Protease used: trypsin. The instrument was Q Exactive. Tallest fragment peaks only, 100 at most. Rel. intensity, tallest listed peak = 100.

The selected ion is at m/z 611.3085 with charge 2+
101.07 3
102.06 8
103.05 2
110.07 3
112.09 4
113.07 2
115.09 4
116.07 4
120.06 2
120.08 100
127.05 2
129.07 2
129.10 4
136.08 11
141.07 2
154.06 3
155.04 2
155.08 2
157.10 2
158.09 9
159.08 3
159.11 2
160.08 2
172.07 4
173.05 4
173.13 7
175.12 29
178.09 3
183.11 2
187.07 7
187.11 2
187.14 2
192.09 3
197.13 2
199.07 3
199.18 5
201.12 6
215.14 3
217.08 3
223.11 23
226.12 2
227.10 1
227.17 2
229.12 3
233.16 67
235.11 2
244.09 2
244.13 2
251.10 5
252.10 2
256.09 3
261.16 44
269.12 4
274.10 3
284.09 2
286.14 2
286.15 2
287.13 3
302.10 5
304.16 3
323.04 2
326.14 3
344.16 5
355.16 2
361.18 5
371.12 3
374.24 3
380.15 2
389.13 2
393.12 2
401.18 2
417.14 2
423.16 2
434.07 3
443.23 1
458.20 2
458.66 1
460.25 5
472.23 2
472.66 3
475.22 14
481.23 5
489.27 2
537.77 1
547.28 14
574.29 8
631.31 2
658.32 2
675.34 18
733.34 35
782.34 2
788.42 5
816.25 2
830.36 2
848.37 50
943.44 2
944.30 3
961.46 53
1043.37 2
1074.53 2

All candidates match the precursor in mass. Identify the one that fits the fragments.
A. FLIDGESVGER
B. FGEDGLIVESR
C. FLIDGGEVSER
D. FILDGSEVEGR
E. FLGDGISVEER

A = FLIDGESVGER.

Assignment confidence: 0.99
Annotation: {"F immonium": 120.08, "a2": 233.16, "y9": 961.46, "y8": 848.37, "b2": 261.16, "y7": 733.34, "y1": 175.12, "y5": 547.28, "y1-NH3": 158.09, "E immonium": 102.06, "int(GE)": 187.07, "int(ID-CO)": 201.12, "y3": 361.18, "y9(2+)": 481.23, "int(DGE)": 302.10, "int(LI-CO)": 199.18, "y3-NH3": 344.16, "y4": 460.25, "R-NH3 immonium": 112.09, "int(VG-CO)": 129.10, "int(DG)": 173.05, "int(GES)": 274.10, "b3": 374.24, "y2-NH3": 287.13, "int(GE-CO)": 159.08, "int(GES-H2O)": 256.09, "y2": 304.16, "int(ES-H2O)": 199.07, "int(ID)": 229.12, "int(ES)": 217.08, "int(DGE-H2O)": 284.09, "int(SVG-H2O)": 226.12, "int(SVG)": 244.13, "int(SV-CO)": 159.11, "b4": 489.27, "y8-H2O": 830.36, "y10": 1074.53, "y6-H2O": 658.32, "int(IDG)": 286.14, "y9-H2O": 943.44, "int(VG)": 157.10, "y2-H2O": 286.15, "int(SV)": 187.11, "int(DGES)": 389.13, "int(LI)": 227.17, "y9-H2O(2+)": 472.23, "y10(2+)": 537.77, "y4-NH3": 443.23}